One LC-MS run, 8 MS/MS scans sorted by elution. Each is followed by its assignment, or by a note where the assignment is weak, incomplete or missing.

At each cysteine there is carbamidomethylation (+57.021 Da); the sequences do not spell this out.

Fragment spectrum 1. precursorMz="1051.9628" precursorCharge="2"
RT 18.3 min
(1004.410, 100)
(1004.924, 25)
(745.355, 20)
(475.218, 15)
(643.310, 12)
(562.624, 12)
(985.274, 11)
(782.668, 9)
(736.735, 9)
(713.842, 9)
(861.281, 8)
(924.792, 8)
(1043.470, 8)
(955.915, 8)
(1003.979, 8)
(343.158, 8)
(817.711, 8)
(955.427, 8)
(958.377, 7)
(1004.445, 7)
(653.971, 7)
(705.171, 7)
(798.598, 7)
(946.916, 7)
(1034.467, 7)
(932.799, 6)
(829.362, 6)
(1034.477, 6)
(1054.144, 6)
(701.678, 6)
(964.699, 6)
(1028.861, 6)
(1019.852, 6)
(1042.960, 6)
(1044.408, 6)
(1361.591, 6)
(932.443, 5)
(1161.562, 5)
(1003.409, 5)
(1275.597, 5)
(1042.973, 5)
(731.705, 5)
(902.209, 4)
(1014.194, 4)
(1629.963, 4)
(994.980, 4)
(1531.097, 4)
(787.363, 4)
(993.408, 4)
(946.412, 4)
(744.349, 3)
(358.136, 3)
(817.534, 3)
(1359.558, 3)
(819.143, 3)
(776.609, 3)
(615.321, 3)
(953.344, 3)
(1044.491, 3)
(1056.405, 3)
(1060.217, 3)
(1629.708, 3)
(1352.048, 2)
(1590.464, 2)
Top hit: SNVSSPATPTASSSSSTT[+79.9663]PTR (prob. 0.20); or SNVSSPATPTASSSSS[+79.9663]TTPTR (prob. 0.10); or SNVSSPATPTASSSS[+79.9663]STTPTR (prob. 0.10); or SNVSSPATPTASSSSST[+79.9663]TPTR (prob. 0.05)
Assignments (best match):
(1004.410, 100) [none]
(1004.924, 25) [none]
(745.355, 20) [none]
(475.218, 15) [b5]
(643.310, 12) [b7]
(562.624, 12) [none]
(985.274, 11) [none]
(782.668, 9) [none]
(736.735, 9) [none]
(713.842, 9) [none]
(861.281, 8) [none]
(924.792, 8) [none]
(1043.470, 8) [precursor-NH3++]
(955.915, 8) [none]
(1003.979, 8) [none]
(343.158, 8) [none]
(817.711, 8) [none]
(955.427, 8) [none]
(958.377, 7) [none]
(1004.445, 7) [none]
(653.971, 7) [none]
(705.171, 7) [none]
(798.598, 7) [none]
(946.916, 7) [none]
(1034.467, 7) [none]
(932.799, 6) [none]
(829.362, 6) [none]
(1034.477, 6) [none]
(1054.144, 6) [none]
(701.678, 6) [none]
(964.699, 6) [none]
(1028.861, 6) [none]
(1019.852, 6) [none]
(1042.960, 6) [precursor-H2O++]
(1044.408, 6) [none]
(1361.591, 6) [none]
(932.443, 5) [none]
(1161.562, 5) [none]
(1003.409, 5) [y9]
(1275.597, 5) [none]
(1042.973, 5) [none]
(731.705, 5) [none]
(902.209, 4) [none]
(1014.194, 4) [none]
(1629.963, 4) [none]
(994.980, 4) [none]
(1531.097, 4) [none]
(787.363, 4) [none]
(993.408, 4) [none]
(946.412, 4) [none]
(744.349, 3) [b8]
(358.136, 3) [none]
(817.534, 3) [none]
(1359.558, 3) [y13]
(819.143, 3) [none]
(776.609, 3) [none]
(615.321, 3) [none]
(953.344, 3) [none]
(1044.491, 3) [none]
(1056.405, 3) [none]
(1060.217, 3) [none]
(1629.708, 3) [none]
(1352.048, 2) [none]
(1590.464, 2) [none]

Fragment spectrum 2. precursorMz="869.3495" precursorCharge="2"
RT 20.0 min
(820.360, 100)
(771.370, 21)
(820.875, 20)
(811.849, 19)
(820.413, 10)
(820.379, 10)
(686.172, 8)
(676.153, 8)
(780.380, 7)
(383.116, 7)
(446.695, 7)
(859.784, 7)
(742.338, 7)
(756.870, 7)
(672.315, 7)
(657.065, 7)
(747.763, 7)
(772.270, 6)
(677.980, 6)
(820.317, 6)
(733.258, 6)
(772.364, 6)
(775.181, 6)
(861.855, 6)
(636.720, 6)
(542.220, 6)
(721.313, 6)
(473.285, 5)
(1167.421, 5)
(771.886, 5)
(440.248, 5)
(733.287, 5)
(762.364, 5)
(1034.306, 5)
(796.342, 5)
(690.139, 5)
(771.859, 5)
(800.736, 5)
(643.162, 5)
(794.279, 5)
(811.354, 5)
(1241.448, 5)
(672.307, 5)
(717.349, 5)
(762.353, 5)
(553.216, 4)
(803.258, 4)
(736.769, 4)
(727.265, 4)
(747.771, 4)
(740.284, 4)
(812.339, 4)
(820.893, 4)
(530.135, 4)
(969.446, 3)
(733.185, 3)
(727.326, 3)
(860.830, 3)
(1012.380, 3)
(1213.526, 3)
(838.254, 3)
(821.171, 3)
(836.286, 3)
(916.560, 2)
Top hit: S[+79.9663]SGGREDLESS[+79.9663]GLQR (prob. 0.30); or S[+79.9663]SGGREDLES[+79.9663]SGLQR (prob. 0.25); or SS[+79.9663]GGREDLESS[+79.9663]GLQR (prob. 0.15); or SS[+79.9663]GGREDLES[+79.9663]SGLQR (prob. 0.15)
Assignments (best match):
(820.360, 100) [precursor-H3PO4++]
(771.370, 21) [none]
(820.875, 20) [none]
(811.849, 19) [none]
(820.413, 10) [none]
(820.379, 10) [none]
(686.172, 8) [none]
(676.153, 8) [none]
(780.380, 7) [none]
(383.116, 7) [none]
(446.695, 7) [none]
(859.784, 7) [none]
(742.338, 7) [y13++]
(756.870, 7) [none]
(672.315, 7) [none]
(657.065, 7) [none]
(747.763, 7) [none]
(772.270, 6) [none]
(677.980, 6) [none]
(820.317, 6) [none]
(733.258, 6) [none]
(772.364, 6) [none]
(775.181, 6) [none]
(861.855, 6) [none]
(636.720, 6) [none]
(542.220, 6) [none]
(721.313, 6) [none]
(473.285, 5) [y4]
(1167.421, 5) [b11-H3PO4]
(771.886, 5) [none]
(440.248, 5) [none]
(733.287, 5) [none]
(762.364, 5) [none]
(1034.306, 5) [none]
(796.342, 5) [none]
(690.139, 5) [none]
(771.859, 5) [none]
(800.736, 5) [none]
(643.162, 5) [none]
(794.279, 5) [none]
(811.354, 5) [none]
(1241.448, 5) [none]
(672.307, 5) [none]
(717.349, 5) [none]
(762.353, 5) [none]
(553.216, 4) [none]
(803.258, 4) [none]
(736.769, 4) [none]
(727.265, 4) [none]
(747.771, 4) [none]
(740.284, 4) [none]
(812.339, 4) [none]
(820.893, 4) [none]
(530.135, 4) [none]
(969.446, 3) [y8]
(733.185, 3) [none]
(727.326, 3) [y6]
(860.830, 3) [precursor-NH3++]
(1012.380, 3) [none]
(1213.526, 3) [y10]
(838.254, 3) [none]
(821.171, 3) [none]
(836.286, 3) [none]
(916.560, 2) [none]

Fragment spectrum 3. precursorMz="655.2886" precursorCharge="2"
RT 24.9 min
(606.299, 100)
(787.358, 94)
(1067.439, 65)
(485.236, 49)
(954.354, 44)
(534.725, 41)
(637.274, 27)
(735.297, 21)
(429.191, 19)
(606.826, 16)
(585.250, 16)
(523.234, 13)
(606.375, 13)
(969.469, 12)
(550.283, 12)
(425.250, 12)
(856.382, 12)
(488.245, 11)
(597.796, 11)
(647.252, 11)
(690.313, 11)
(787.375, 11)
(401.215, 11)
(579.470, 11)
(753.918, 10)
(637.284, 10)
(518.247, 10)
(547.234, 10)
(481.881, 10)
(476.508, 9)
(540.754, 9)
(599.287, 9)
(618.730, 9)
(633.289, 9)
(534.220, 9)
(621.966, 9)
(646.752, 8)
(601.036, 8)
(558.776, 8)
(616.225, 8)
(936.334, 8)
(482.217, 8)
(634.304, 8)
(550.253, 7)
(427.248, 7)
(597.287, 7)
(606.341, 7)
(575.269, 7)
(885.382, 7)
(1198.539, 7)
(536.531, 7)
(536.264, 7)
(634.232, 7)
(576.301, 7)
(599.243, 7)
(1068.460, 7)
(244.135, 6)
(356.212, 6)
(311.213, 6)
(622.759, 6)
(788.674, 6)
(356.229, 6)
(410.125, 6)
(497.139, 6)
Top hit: LEIS[+79.9663]PDSSPER (prob. 0.99)
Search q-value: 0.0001
Assignments:
(606.299, 100) [precursor-H3PO4++]
(787.358, 94) [y7]
(1067.439, 65) [y9]
(485.236, 49) [y9-H3PO4++]
(954.354, 44) [y8]
(534.725, 41) [none]
(637.274, 27) [none]
(735.297, 21) [b6]
(429.191, 19) [none]
(606.826, 16) [none]
(585.250, 16) [none]
(523.234, 13) [none]
(606.375, 13) [none]
(969.469, 12) [y9-H3PO4]
(550.283, 12) [none]
(425.250, 12) [none]
(856.382, 12) [y8-H3PO4]
(488.245, 11) [y4]
(597.796, 11) [none]
(647.252, 11) [none]
(690.313, 11) [y6]
(787.375, 11) [none]
(401.215, 11) [y3]
(579.470, 11) [none]
(753.918, 10) [none]
(637.284, 10) [none]
(518.247, 10) [none]
(547.234, 10) [none]
(481.881, 10) [none]
(476.508, 9) [none]
(540.754, 9) [none]
(599.287, 9) [none]
(618.730, 9) [none]
(633.289, 9) [none]
(534.220, 9) [y9++]
(621.966, 9) [none]
(646.752, 8) [none]
(601.036, 8) [none]
(558.776, 8) [none]
(616.225, 8) [none]
(936.334, 8) [y8-H2O]
(482.217, 8) [none]
(634.304, 8) [none]
(550.253, 7) [none]
(427.248, 7) [none]
(597.287, 7) [none]
(606.341, 7) [none]
(575.269, 7) [y5]
(885.382, 7) [none]
(1198.539, 7) [none]
(536.531, 7) [none]
(536.264, 7) [none]
(634.232, 7) [none]
(576.301, 7) [none]
(599.243, 7) [none]
(1068.460, 7) [none]
(244.135, 6) [none]
(356.212, 6) [b3]
(311.213, 6) [none]
(622.759, 6) [none]
(788.674, 6) [none]
(356.229, 6) [none]
(410.125, 6) [none]
(497.139, 6) [none]

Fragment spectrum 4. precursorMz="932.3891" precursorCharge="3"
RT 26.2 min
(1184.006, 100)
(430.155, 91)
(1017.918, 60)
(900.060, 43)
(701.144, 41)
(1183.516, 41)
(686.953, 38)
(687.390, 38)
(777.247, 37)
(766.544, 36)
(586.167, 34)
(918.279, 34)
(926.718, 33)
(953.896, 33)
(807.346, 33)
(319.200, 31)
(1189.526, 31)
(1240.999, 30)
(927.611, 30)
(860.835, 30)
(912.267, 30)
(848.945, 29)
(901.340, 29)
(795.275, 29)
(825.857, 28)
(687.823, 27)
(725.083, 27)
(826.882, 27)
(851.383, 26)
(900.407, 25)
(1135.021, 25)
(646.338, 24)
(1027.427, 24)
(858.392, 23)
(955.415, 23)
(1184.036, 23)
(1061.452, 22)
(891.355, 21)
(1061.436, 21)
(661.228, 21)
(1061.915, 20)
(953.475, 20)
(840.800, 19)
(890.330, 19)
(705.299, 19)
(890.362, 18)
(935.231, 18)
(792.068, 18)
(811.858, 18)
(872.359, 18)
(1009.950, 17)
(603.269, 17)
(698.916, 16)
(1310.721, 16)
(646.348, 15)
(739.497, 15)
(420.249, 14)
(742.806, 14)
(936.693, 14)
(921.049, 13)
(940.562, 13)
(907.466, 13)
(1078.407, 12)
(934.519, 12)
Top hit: GEGDAPFSEPGTTSTQRPS[+79.9663]S[+79.9663]PETATK (prob. 0.30); or GEGDAPFSEPGTTS[+79.9663]TQRPSS[+79.9663]PETATK (prob. 0.20); or GEGDAPFSEPGTT[+79.9663]STQRPSS[+79.9663]PETATK (prob. 0.10); or GEGDAPFSEPGTTST[+79.9663]QRPSS[+79.9663]PETATK (prob. 0.05)
Assignments (best match):
(1184.006, 100) [none]
(430.155, 91) [b5]
(1017.918, 60) [y18++]
(900.060, 43) [none]
(701.144, 41) [none]
(1183.516, 41) [y21++]
(686.953, 38) [none]
(687.390, 38) [none]
(777.247, 37) [none]
(766.544, 36) [none]
(586.167, 34) [none]
(918.279, 34) [none]
(926.718, 33) [precursor-NH3+++]
(953.896, 33) [none]
(807.346, 33) [none]
(319.200, 31) [y3]
(1189.526, 31) [none]
(1240.999, 30) [none]
(927.611, 30) [none]
(860.835, 30) [none]
(912.267, 30) [none]
(848.945, 29) [none]
(901.340, 29) [none]
(795.275, 29) [none]
(825.857, 28) [y14++]
(687.823, 27) [none]
(725.083, 27) [none]
(826.882, 27) [none]
(851.383, 26) [b17-NH3++]
(900.407, 25) [none]
(1135.021, 25) [none]
(646.338, 24) [y6]
(1027.427, 24) [none]
(858.392, 23) [none]
(955.415, 23) [none]
(1184.036, 23) [none]
(1061.452, 22) [none]
(891.355, 21) [none]
(1061.436, 21) [y19++]
(661.228, 21) [none]
(1061.915, 20) [none]
(953.475, 20) [none]
(840.800, 19) [none]
(890.330, 19) [none]
(705.299, 19) [none]
(890.362, 18) [b9]
(935.231, 18) [none]
(792.068, 18) [none]
(811.858, 18) [none]
(872.359, 18) [b9-H2O]
(1009.950, 17) [none]
(603.269, 17) [none]
(698.916, 16) [none]
(1310.721, 16) [none]
(646.348, 15) [none]
(739.497, 15) [none]
(420.249, 14) [y4]
(742.806, 14) [none]
(936.693, 14) [none]
(921.049, 13) [none]
(940.562, 13) [none]
(907.466, 13) [none]
(1078.407, 12) [none]
(934.519, 12) [none]

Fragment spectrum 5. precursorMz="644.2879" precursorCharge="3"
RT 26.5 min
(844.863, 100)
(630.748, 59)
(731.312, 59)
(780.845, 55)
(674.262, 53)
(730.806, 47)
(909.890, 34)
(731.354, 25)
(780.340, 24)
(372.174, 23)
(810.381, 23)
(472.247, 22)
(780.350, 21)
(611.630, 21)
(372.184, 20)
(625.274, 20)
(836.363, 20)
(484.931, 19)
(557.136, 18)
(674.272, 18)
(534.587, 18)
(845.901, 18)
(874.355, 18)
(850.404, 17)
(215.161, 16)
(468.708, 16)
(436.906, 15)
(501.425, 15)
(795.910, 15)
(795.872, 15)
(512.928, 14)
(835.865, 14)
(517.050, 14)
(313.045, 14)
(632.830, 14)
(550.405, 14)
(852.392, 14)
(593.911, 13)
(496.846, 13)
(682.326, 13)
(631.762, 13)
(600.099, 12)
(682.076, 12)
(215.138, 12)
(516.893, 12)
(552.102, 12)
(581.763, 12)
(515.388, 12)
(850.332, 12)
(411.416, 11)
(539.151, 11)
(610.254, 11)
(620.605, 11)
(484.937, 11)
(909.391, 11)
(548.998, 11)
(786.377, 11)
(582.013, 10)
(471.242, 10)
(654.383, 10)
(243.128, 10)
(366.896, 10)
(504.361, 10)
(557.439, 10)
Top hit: IEEVLSPEGS[+79.9663]PSKS[+79.9663]PSK (prob. 0.65); or IEEVLSPEGS[+79.9663]PS[+79.9663]KSPSK (prob. 0.15); or IEEVLSPEGS[+79.9663]PSKSPS[+79.9663]K (prob. 0.10)
Assignments (best match):
(844.863, 100) [y15++]
(630.748, 59) [y11++]
(731.312, 59) [y13++ isotope]
(780.845, 55) [none]
(674.262, 53) [y12++]
(730.806, 47) [y13++]
(909.890, 34) [none]
(731.354, 25) [y14-H3PO4++]
(780.340, 24) [y14++]
(372.174, 23) [b3]
(810.381, 23) [y7]
(472.247, 22) [none]
(780.350, 21) [none]
(611.630, 21) [precursor-H3PO4+++]
(372.184, 20) [none]
(625.274, 20) [y12-H3PO4++]
(836.363, 20) [y15-H2O++ isotope]
(484.931, 19) [none]
(557.136, 18) [none]
(674.272, 18) [none]
(534.587, 18) [none]
(845.901, 18) [none]
(874.355, 18) [none]
(850.404, 17) [none]
(215.161, 16) [none]
(468.708, 16) [y9-H3PO4++]
(436.906, 15) [none]
(501.425, 15) [none]
(795.910, 15) [none]
(795.872, 15) [y15-H3PO4++]
(512.928, 14) [none]
(835.865, 14) [y15-H2O++]
(517.050, 14) [none]
(313.045, 14) [none]
(632.830, 14) [none]
(550.405, 14) [none]
(852.392, 14) [none]
(593.911, 13) [none]
(496.846, 13) [none]
(682.326, 13) [none]
(631.762, 13) [none]
(600.099, 12) [none]
(682.076, 12) [none]
(215.138, 12) [a2]
(516.893, 12) [none]
(552.102, 12) [none]
(581.763, 12) [y11-H3PO4++]
(515.388, 12) [none]
(850.332, 12) [none]
(411.416, 11) [none]
(539.151, 11) [none]
(610.254, 11) [none]
(620.605, 11) [none]
(484.937, 11) [none]
(909.391, 11) [y16++]
(548.998, 11) [none]
(786.377, 11) [none]
(582.013, 10) [none]
(471.242, 10) [b4]
(654.383, 10) [none]
(243.128, 10) [none]
(366.896, 10) [none]
(504.361, 10) [none]
(557.439, 10) [none]

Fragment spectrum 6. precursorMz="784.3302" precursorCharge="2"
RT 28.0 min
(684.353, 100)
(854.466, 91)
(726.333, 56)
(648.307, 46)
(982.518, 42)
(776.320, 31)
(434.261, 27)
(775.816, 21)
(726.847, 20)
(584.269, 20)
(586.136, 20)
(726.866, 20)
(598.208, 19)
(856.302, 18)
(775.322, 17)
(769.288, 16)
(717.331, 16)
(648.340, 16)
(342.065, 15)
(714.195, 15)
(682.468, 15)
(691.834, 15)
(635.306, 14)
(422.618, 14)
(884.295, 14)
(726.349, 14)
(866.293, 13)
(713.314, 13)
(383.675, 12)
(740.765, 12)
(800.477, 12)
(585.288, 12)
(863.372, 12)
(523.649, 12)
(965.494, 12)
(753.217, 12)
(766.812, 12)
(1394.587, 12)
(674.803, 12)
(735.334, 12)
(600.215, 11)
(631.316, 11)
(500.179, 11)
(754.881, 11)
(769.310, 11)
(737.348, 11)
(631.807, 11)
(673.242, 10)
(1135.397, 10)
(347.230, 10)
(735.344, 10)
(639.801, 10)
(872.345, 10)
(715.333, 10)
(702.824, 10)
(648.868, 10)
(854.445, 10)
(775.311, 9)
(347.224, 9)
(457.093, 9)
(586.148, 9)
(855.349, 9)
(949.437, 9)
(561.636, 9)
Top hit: SSS[+79.9663]DEQGLSYSSLK (prob. 0.85); or SS[+79.9663]SDEQGLSYSSLK (prob. 0.10)
Assignments (best match):
(684.353, 100) [y6]
(854.466, 91) [y8]
(726.333, 56) [none]
(648.307, 46) [y12-H3PO4++]
(982.518, 42) [y9]
(776.320, 31) [precursor-NH3++ isotope]
(434.261, 27) [y4]
(775.816, 21) [precursor-NH3++]
(726.847, 20) [none]
(584.269, 20) [none]
(586.136, 20) [b5]
(726.866, 20) [none]
(598.208, 19) [none]
(856.302, 18) [a8]
(775.322, 17) [precursor-H2O++]
(769.288, 16) [none]
(717.331, 16) [none]
(648.340, 16) [none]
(342.065, 15) [b3]
(714.195, 15) [b6]
(682.468, 15) [none]
(691.834, 15) [y13-H3PO4++]
(635.306, 14) [none]
(422.618, 14) [none]
(884.295, 14) [b8]
(726.349, 14) [none]
(866.293, 13) [b8-H2O]
(713.314, 13) [none]
(383.675, 12) [none]
(740.765, 12) [none]
(800.477, 12) [none]
(585.288, 12) [none]
(863.372, 12) [none]
(523.649, 12) [none]
(965.494, 12) [y9-NH3]
(753.217, 12) [b7-H2O]
(766.812, 12) [none]
(1394.587, 12) [none]
(674.803, 12) [none]
(735.334, 12) [none]
(600.215, 11) [none]
(631.316, 11) [none]
(500.179, 11) [none]
(754.881, 11) [none]
(769.310, 11) [none]
(737.348, 11) [none]
(631.807, 11) [none]
(673.242, 10) [b7-H3PO4]
(1135.397, 10) [none]
(347.230, 10) [y3]
(735.344, 10) [precursor-H3PO4++]
(639.801, 10) [none]
(872.345, 10) [none]
(715.333, 10) [none]
(702.824, 10) [none]
(648.868, 10) [none]
(854.445, 10) [none]
(775.311, 9) [none]
(347.224, 9) [none]
(457.093, 9) [b4]
(586.148, 9) [none]
(855.349, 9) [none]
(949.437, 9) [none]
(561.636, 9) [none]

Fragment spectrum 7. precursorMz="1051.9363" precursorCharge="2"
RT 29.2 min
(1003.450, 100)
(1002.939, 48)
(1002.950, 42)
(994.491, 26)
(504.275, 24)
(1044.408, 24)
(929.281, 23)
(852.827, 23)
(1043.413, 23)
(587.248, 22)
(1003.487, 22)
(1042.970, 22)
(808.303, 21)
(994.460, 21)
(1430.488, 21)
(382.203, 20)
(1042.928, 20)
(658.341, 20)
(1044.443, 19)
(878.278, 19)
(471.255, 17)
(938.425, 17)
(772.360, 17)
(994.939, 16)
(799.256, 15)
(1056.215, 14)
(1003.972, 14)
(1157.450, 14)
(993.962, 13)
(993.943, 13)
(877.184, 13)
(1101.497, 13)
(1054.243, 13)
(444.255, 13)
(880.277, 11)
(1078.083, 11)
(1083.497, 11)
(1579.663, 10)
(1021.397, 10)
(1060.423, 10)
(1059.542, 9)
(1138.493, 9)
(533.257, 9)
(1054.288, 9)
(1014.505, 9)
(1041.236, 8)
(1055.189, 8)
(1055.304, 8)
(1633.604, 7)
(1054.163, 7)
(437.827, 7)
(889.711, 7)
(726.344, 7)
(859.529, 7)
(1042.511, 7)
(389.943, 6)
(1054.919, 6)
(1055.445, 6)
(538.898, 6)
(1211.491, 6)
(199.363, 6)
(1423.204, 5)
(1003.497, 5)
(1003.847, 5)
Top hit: NATLAWDSSHSS[+79.9663]IQNS[+79.9663]PK (prob. 0.30); or NATLAWDSSHS[+79.9663]SIQNS[+79.9663]PK (prob. 0.15)
Assignments (best match):
(1003.450, 100) [none]
(1002.939, 48) [precursor-H3PO4++]
(1002.950, 42) [none]
(994.491, 26) [none]
(504.275, 24) [none]
(1044.408, 24) [none]
(929.281, 23) [none]
(852.827, 23) [none]
(1043.413, 23) [precursor-NH3++]
(587.248, 22) [none]
(1003.487, 22) [none]
(1042.970, 22) [none]
(808.303, 21) [y13-NH3++]
(994.460, 21) [none]
(1430.488, 21) [none]
(382.203, 20) [b4-H2O]
(1042.928, 20) [precursor-H2O++]
(658.341, 20) [none]
(1044.443, 19) [none]
(878.278, 19) [none]
(471.255, 17) [b5]
(938.425, 17) [none]
(772.360, 17) [b7]
(994.939, 16) [none]
(799.256, 15) [none]
(1056.215, 14) [none]
(1003.972, 14) [none]
(1157.450, 14) [y9]
(993.962, 13) [none]
(993.943, 13) [none]
(877.184, 13) [none]
(1101.497, 13) [none]
(1054.243, 13) [none]
(444.255, 13) [none]
(880.277, 11) [none]
(1078.083, 11) [none]
(1083.497, 11) [b10]
(1579.663, 10) [none]
(1021.397, 10) [none]
(1060.423, 10) [none]
(1059.542, 9) [none]
(1138.493, 9) [none]
(533.257, 9) [none]
(1054.288, 9) [none]
(1014.505, 9) [none]
(1041.236, 8) [none]
(1055.189, 8) [none]
(1055.304, 8) [none]
(1633.604, 7) [none]
(1054.163, 7) [none]
(437.827, 7) [none]
(889.711, 7) [none]
(726.344, 7) [none]
(859.529, 7) [none]
(1042.511, 7) [none]
(389.943, 6) [none]
(1054.919, 6) [none]
(1055.445, 6) [none]
(538.898, 6) [none]
(1211.491, 6) [none]
(199.363, 6) [none]
(1423.204, 5) [none]
(1003.497, 5) [none]
(1003.847, 5) [none]

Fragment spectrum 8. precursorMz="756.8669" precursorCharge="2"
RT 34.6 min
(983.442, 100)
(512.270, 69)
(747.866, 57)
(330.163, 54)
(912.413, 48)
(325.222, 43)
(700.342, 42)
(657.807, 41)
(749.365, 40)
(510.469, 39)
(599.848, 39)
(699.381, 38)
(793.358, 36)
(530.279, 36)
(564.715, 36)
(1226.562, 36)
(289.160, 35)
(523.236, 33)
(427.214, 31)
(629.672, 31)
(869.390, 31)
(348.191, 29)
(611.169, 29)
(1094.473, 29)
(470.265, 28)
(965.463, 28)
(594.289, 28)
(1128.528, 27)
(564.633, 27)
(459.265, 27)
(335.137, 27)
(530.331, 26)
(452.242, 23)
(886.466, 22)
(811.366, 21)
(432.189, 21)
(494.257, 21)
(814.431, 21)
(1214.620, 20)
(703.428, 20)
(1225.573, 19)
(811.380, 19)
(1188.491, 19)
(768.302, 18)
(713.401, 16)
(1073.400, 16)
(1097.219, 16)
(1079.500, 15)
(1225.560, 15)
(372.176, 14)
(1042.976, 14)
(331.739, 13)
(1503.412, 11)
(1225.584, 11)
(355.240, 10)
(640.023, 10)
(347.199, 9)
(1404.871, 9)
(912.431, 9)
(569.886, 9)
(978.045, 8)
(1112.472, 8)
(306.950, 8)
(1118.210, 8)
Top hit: SLSLEATS[+79.9663]PLSAEK (prob. 0.85); or SLSLEATSPLS[+79.9663]AEK (prob. 0.10)
Assignments (best match):
(983.442, 100) [y9]
(512.270, 69) [b5-H2O]
(747.866, 57) [precursor-H2O++]
(330.163, 54) [y3-NH3]
(912.413, 48) [y8]
(325.222, 43) [none]
(700.342, 42) [none]
(657.807, 41) [none]
(749.365, 40) [none]
(510.469, 39) [none]
(599.848, 39) [none]
(699.381, 38) [none]
(793.358, 36) [y7-H2O]
(530.279, 36) [b5]
(564.715, 36) [none]
(1226.562, 36) [none]
(289.160, 35) [none]
(523.236, 33) [none]
(427.214, 31) [none]
(629.672, 31) [none]
(869.390, 31) [none]
(348.191, 29) [none]
(611.169, 29) [none]
(1094.473, 29) [y10-H2O]
(470.265, 28) [none]
(965.463, 28) [none]
(594.289, 28) [none]
(1128.528, 27) [none]
(564.633, 27) [none]
(459.265, 27) [none]
(335.137, 27) [none]
(530.331, 26) [none]
(452.242, 23) [none]
(886.466, 22) [none]
(811.366, 21) [y7]
(432.189, 21) [none]
(494.257, 21) [none]
(814.431, 21) [y8-H3PO4]
(1214.620, 20) [y12-H3PO4]
(703.428, 20) [none]
(1225.573, 19) [y11]
(811.380, 19) [none]
(1188.491, 19) [none]
(768.302, 18) [none]
(713.401, 16) [none]
(1073.400, 16) [none]
(1097.219, 16) [none]
(1079.500, 15) [b10]
(1225.560, 15) [none]
(372.176, 14) [none]
(1042.976, 14) [none]
(331.739, 13) [none]
(1503.412, 11) [none]
(1225.584, 11) [none]
(355.240, 10) [none]
(640.023, 10) [none]
(347.199, 9) [y3]
(1404.871, 9) [none]
(912.431, 9) [none]
(569.886, 9) [none]
(978.045, 8) [none]
(1112.472, 8) [y10]
(306.950, 8) [none]
(1118.210, 8) [none]

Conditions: Species sampled: Homo sapiens. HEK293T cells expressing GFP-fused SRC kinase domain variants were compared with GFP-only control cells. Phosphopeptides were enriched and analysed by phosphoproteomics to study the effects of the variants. Sample conditions: strain: HEK293T; material: cell lysate; extract: TiO2 phosphopeptide enrichment; genotype: GFP only (control). The peptides result from digestion with trypsin.